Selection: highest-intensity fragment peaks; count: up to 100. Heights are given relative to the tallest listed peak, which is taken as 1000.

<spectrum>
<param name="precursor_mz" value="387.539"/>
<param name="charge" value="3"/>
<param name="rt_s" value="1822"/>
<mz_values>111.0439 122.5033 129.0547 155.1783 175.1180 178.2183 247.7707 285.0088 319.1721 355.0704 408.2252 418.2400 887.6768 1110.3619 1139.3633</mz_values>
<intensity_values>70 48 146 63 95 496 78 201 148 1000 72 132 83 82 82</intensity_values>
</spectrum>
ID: EK[GG]VSGQVGSR
Estimated probability: 0.90
Mods: a diglycine remnant of ubiquitin on K2 | Chemical formula: C46H81N17O18 | Matched intensity: 13% | From protein: E3 ubiquitin-protein ligase MIB1 (MIB1, Q86YT6) | Residues whose order the peaks leave open: E1-Q6, G8-S9
Peak labels: 175.1180 = y1; 319.1721 = y3; 418.2400 = y4

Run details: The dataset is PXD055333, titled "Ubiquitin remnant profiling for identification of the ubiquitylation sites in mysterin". The sample analysed here came from Homo sapiens. Experimental condition: strain: HEK293T; material: cells; extract: K-ε-GG ubiquitin remnant peptide enrichment. Protein cleavage by trypsin. Spectra were recorded on Orbitrap Fusion Lumos using HCD fragmentation.